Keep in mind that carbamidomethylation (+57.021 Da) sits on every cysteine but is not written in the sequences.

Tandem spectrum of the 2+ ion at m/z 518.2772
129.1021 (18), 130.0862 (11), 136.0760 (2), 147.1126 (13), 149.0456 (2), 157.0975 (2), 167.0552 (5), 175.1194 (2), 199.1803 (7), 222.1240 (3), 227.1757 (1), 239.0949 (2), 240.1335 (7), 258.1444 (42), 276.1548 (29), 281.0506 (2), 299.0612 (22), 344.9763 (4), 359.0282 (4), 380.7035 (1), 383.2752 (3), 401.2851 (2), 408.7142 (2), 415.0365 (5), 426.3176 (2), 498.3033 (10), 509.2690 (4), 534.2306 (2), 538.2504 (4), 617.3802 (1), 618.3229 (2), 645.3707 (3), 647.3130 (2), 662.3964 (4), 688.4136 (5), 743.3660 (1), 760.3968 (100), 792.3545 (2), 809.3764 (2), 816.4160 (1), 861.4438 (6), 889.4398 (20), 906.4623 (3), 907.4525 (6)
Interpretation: LIRDFDEK
Confidence: 0.99
Calculated monoisotopic mass: 1034.5397 Da
Bonds covered: 6 of 7
Source protein: Vesicle transport through interaction with t-SNAREs homolog 1B (VTI1B, Q9UEU0)
Protein positions: 44-51
Observed mass: 1034.540 Da
Peak assignments: 760.3968 (b6), 258.1444 (y2-H2O), 276.1548 (y2), 889.4398 (b7), 129.1021 (y1-H2O), 147.1126 (y1), 130.0862 (y1-NH3), 498.3033 (b4), 199.1803 (a2), 861.4438 (a7), 538.2504 (y4), 509.2690 (precursor-H2O(2+)), 383.2752 (b3), 645.3707 (b5), 809.3764 (y6), 792.3545 (y6-NH3), 534.2306 (RDFD internal), 227.1757 (b2), 743.3660 (b6-NH3), 617.3802 (a5), 380.7035 (b6(2+))

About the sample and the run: The specimen is from Homo sapiens. Protein cleavage by trypsin. The fragments were produced by HCD.